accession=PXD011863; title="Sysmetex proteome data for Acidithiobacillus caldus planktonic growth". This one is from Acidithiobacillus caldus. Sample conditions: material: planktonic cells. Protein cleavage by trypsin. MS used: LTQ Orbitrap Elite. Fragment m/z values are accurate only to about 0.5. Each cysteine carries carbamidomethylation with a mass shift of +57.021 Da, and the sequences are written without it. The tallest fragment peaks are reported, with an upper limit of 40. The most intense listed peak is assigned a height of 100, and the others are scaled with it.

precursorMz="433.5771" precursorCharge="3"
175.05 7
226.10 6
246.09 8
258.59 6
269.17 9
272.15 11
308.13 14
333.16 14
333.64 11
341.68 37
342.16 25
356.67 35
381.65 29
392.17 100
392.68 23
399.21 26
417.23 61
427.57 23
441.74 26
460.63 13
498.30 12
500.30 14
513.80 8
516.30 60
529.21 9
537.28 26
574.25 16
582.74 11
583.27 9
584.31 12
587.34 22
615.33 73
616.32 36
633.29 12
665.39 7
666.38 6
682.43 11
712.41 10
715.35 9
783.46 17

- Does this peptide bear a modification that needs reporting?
  The answer is no.

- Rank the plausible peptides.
  RIEGQQAVIER, 99%

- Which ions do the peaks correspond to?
  b7 2+ at 392.17 | y3 at 417.23 | y4 at 516.30 | b6 2+ at 356.67 | b3 at 399.21 | b8 2+ or y8-H2O 2+ at 441.74 | p-H2O 3+ at 427.57 | y5 at 587.34 | b7 at 783.46 | b5 at 584.31 | b9 2+ or y4-H2O at 498.30 | b6 at 712.41 | y6 at 715.35 | y1 at 175.05 | y4 2+ at 258.59

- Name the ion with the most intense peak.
  Ion b7 2+ is the peak at m/z 392.17: the first 7 residues (RIEGQQA), charge 2+.

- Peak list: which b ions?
  b3, b5, b6 and b7.

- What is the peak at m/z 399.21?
  The m/z 399.21 peak is b3, meaning the first 3 residues (RIE), charge 1+.

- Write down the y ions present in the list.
  y1, y3, y4, y5 and y6.